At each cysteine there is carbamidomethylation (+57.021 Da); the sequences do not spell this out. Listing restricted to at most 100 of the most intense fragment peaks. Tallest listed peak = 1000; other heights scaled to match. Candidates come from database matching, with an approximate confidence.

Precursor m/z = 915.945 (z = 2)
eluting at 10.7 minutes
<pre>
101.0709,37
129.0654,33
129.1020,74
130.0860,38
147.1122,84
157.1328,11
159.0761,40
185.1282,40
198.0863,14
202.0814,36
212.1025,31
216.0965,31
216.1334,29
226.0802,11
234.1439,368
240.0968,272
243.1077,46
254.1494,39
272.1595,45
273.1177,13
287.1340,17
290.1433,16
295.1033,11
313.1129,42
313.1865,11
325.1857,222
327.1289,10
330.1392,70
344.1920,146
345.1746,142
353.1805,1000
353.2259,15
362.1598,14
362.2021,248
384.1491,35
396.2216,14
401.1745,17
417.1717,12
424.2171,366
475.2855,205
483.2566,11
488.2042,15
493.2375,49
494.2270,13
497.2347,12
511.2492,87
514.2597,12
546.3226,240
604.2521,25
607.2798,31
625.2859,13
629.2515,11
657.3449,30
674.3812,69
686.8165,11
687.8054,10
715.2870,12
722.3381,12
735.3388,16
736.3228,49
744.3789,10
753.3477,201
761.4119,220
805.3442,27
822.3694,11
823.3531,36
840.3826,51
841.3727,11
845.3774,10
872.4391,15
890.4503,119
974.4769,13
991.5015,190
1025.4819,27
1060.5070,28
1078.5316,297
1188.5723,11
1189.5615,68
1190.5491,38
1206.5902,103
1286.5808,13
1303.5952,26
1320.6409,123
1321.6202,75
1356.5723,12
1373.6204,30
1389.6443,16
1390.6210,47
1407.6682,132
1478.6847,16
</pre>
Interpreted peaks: imm. Q at 101.07, y1-H2O at 129.10, y1-NH3 at 130.09, y1 at 147.11, internal LA-CO at 157.13, internal AS at 159.08, internal LA at 185.13, internal QS-H2O at 198.09, internal SN at 202.08, a2 at 212.10, internal QS at 216.10, y2-H2O at 216.13, y2 at 234.14, b2 at 240.10, internal NQ at 243.11, internal LAS-H2O at 254.15, internal LAS at 272.16, internal ASN at 273.12, internal SQA at 287.13, internal QLA at 313.19, a3 at 325.19, internal SNQ at 330.14, y3-H2O at 344.19, y3-NH3 at 345.17, b3 at 353.18, y3 at 362.20, a4 at 396.22, internal ASNQ at 401.17, internal SNQS at 417.17, b4 at 424.22, y4 at 475.29, a5 at 483.26, b5-H2O at 493.24, b5-NH3 at 494.23, b5 at 511.25, y5 at 546.32, b6-H2O at 607.28, b6 at 625.29, y6 at 674.38, b7-H2O at 735.34, b7-NH3 at 736.32, y7-NH3 at 744.38, b7 at 753.35, y7 at 761.41, b8-H2O at 822.37, b8-NH3 at 823.35, b8 at 840.38, y8-H2O at 872.44, y8 at 890.45, y9-NH3 at 974.48, y9 at 991.50, y10 at 1078.53, y11-H2O at 1188.57, y11-NH3 at 1189.56, y11 at 1206.59, y12-NH3 at 1303.60, y12 at 1320.64, y13-H2O at 1389.64, y13 at 1407.67
Likeliest peptide: (-17.03)-QQLASNQSTESQALQSK, near certain
PTMs: cyclisation to pyroglutamate on the N-terminus | Calculated mass: 1829.8755 Da | Share of listed intensity explained: 90% | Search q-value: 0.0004 | Protein: Zipper-like domain-containing protein (zipA, Q54L07) | Residues: 450-466 | Organism: Dictyostelium discoideum | Precursor neutral mass: 1829.875 Da | Residues the ladder does not order: Q1-Q2

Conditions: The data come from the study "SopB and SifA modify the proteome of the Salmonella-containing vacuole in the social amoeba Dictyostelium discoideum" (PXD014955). Organisms in this study: Dictyostelium discoideum and Salmonella enterica subsp. enterica serovar Typhimurium str. 14028S. Conditions of this sample: fraction: gel slice 3. Digestion protease: trypsin. Instrument used: Q Exactive. Fragmentation used: HCD.